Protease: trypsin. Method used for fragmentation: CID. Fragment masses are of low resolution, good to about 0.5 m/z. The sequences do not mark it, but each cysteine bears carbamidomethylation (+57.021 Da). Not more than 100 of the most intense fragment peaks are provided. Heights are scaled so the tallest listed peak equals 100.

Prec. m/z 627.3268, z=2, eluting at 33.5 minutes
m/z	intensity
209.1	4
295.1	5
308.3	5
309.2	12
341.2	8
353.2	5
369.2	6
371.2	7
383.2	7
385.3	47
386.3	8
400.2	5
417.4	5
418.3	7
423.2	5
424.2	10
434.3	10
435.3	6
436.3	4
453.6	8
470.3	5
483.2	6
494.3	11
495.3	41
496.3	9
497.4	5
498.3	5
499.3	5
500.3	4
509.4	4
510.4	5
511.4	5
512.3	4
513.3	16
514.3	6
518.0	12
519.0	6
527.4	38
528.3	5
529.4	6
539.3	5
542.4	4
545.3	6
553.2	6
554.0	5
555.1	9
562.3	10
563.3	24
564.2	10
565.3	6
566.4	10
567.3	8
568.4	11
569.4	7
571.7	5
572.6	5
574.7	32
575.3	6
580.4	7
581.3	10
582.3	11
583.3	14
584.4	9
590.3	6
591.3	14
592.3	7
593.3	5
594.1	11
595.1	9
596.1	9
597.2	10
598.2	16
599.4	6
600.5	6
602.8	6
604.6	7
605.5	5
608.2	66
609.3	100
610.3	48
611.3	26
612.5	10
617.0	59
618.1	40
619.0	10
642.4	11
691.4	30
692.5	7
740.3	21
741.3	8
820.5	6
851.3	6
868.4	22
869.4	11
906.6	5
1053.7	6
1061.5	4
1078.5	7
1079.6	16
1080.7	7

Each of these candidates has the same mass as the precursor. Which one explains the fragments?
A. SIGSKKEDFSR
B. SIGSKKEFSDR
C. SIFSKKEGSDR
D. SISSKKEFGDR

SIFSKKEGSDR, listed as C.

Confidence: 99%
Identified fragments:
- y4, 434.3
- b4, 435.3
- y9^2, 527.4
- y5 or b5, 563.3
- y6, 691.4
- y6+i, 692.5
- b7, 820.5
- b10-18, 1061.5
- b10, 1079.6
- b10+i, 1080.7